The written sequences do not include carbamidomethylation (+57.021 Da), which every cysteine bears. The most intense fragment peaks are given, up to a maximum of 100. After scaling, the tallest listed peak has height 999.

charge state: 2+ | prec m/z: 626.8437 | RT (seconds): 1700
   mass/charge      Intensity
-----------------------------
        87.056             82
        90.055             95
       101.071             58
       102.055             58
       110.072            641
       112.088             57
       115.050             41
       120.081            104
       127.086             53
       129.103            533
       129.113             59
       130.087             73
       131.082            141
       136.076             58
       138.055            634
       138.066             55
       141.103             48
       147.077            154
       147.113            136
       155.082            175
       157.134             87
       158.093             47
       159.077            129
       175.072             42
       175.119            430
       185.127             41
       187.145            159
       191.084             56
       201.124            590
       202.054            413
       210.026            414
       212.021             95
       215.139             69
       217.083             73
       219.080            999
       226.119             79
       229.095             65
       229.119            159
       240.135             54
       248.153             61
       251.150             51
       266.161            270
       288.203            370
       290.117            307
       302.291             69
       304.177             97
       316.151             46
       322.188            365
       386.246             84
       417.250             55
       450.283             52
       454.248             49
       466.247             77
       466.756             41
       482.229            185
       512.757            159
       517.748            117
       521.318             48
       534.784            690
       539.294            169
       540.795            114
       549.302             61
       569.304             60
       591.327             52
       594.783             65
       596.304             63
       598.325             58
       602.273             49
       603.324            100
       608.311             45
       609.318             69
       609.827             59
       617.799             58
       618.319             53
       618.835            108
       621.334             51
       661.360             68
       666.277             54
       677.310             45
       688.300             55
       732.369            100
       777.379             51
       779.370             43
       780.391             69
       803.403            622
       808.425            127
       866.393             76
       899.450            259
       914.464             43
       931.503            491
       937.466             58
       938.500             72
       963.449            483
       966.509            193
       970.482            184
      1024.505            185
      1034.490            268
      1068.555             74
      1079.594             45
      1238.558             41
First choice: ALHKAEWLER
Assignment confidence: 99%
Mods: none
Molecular formula: C57H89N17O15
Precursor mass error: +0.4 ppm
Matched intensity: 28%
From protein: Uncharacterized protein (Esi_0006_0221, D8LQP1)
Location: 262-271
Protein's organism: Ectocarpus siliculosus
Interpreted peaks: 102.055 -> E immonium | 110.072 -> H immonium | 112.088 -> R-17 immonium | 129.113 -> R immonium | 157.134 -> a2 | 158.093 -> y1-17 | 175.119 -> y1 | 185.127 -> b2 | 304.177 -> b3-18 | 322.188 -> b3 | 417.250 -> y3 | 450.283 -> b4 | 466.247 -> y7^2+ | 466.756 -> b8-17^2+ | 521.318 -> b5 | 534.784 -> y8^2+ | 591.327 -> y9^2+ | 603.324 -> y4 | 732.369 -> y5 | 803.403 -> y6 | 914.464 -> y7-17 | 931.503 -> y7 | 1068.555 -> y8

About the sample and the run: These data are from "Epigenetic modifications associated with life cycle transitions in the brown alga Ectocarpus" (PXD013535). Organism(s): Ectocarpus siliculosus. Sample details: strain: Ec32; material: histones from isolated nuclei; extract: acid-extracted histones, SDS-PAGE gel band, protease digest. The proteins had been digested by trypsin. Tandem mass spectra were obtained on Q Exactive HF-X by means of HCD fragmentation.